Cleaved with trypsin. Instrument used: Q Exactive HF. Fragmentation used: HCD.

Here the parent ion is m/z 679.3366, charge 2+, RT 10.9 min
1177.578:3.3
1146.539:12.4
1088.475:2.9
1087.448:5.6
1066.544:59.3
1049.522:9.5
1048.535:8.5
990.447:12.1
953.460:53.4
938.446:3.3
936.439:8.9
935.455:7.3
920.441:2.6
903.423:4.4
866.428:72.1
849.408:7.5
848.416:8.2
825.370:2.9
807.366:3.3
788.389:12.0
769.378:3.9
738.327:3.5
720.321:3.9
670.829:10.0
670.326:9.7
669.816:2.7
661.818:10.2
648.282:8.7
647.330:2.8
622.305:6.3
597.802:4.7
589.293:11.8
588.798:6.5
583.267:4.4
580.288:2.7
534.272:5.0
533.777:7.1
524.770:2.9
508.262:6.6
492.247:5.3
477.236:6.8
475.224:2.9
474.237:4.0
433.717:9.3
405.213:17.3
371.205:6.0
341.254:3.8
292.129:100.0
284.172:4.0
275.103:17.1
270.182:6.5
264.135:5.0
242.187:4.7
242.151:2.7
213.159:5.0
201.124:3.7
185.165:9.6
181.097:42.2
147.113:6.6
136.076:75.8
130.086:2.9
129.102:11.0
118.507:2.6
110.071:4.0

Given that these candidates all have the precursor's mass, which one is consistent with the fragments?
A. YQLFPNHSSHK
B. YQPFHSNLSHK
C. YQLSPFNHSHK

C, namely YQLSPFNHSHK. Matched b and y ions stand at 10 for A, 7 for B and 17 for C.

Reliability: 99%
Peak identities: immonium H = 110.071, y1-H2O = 129.102, y1-NH3 = 130.086, immonium Y = 136.076, y1 = 147.113, internal LS = 201.124, internal QL = 242.151, a2 = 264.135, b2-NH3 = 275.103, y2 = 284.172, b2 = 292.129, y3 = 371.205, b3 = 405.213, y7^2 = 433.717, b4-H2O = 474.237, y8^2 = 477.236, b4 = 492.247, y4 = 508.262, y9-H2O^2 = 524.770, y9^2 = 533.777, internal PFNHS = 583.267, y10-H2O^2 = 588.798, b5 = 589.293, y10^2 = 597.802, y5 = 622.305, parent-H2O^2 = 670.326, parent-NH3^2 = 670.829, internal PFNHSH = 720.321, y6 = 769.378, y7-H2O = 848.416, y7-NH3 = 849.408, y7 = 866.428, y8-H2O = 935.455, y8-NH3 = 936.439, y8 = 953.460, y9-H2O = 1048.535, y9-NH3 = 1049.522, y9 = 1066.544, y10-NH3 = 1177.578